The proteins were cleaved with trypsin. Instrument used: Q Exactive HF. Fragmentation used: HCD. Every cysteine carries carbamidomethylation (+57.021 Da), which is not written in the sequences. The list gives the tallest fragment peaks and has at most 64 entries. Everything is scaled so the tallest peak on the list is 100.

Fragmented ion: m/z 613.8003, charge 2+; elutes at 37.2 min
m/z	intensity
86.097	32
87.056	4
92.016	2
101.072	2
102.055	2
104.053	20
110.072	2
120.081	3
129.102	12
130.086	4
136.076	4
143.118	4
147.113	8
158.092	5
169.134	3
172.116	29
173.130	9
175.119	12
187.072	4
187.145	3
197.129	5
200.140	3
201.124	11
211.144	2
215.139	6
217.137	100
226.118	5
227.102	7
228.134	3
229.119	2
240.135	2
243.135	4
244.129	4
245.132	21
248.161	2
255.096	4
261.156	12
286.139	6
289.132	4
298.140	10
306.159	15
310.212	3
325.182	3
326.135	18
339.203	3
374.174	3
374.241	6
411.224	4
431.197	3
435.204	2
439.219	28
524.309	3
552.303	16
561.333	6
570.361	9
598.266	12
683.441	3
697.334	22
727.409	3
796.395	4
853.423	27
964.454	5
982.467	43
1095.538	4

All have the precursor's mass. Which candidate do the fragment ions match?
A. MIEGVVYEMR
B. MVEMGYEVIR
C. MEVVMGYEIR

A, peptide MIEGVVYEMR. Matched b and y fragment ions: 11 for A, 2 for B and 2 for C.

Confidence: 99%
Ion assignments:
217.137,a2
982.467,y8
86.097,immonium L/I
853.423,y7
697.334,y5
245.132,b2
104.053,immonium M
306.159,y2
598.266,y4
175.119,y1
215.139,int(IE-CO)
286.139,int(EGV)
158.092,y1-NH3
964.454,y8-H2O
289.132,y2-NH3
136.076,immonium Y
187.072,int(EG)
243.135,int(IE)
796.395,y6
431.197,b4
374.174,b3
435.204,y3
102.055,immonium E